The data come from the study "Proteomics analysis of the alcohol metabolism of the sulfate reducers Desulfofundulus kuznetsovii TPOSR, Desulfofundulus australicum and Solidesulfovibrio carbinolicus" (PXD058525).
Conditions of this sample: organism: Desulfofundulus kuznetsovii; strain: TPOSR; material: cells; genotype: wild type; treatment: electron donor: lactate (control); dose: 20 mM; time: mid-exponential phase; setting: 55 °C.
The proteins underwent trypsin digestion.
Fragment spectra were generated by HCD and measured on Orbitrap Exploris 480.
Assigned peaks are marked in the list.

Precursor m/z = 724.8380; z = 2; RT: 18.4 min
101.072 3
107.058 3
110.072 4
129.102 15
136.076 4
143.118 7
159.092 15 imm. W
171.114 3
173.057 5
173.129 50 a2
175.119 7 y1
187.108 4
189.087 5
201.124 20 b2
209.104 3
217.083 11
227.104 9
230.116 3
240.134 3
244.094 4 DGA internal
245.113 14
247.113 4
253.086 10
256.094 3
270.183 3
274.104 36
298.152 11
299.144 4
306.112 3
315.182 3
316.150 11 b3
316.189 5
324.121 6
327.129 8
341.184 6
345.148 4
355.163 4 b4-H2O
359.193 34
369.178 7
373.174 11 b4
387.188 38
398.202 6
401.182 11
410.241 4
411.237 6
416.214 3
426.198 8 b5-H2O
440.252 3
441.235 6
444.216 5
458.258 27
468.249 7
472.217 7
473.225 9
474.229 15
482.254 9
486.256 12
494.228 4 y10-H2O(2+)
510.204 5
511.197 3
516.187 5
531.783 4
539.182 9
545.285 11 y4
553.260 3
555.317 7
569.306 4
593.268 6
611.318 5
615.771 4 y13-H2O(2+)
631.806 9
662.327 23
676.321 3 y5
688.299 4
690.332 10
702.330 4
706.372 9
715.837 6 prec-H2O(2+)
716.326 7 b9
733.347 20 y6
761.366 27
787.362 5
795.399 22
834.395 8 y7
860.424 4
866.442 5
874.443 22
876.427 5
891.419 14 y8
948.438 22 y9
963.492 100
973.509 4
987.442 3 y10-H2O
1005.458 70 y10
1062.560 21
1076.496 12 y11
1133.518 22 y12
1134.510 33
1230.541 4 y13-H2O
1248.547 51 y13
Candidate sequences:
1) TVDGAGGGTGMSPWR (confidence 0.99)
Theoretical neutral mass: 1447.6514 Da
Intensity explained: 34%
Bond coverage: 11 of 14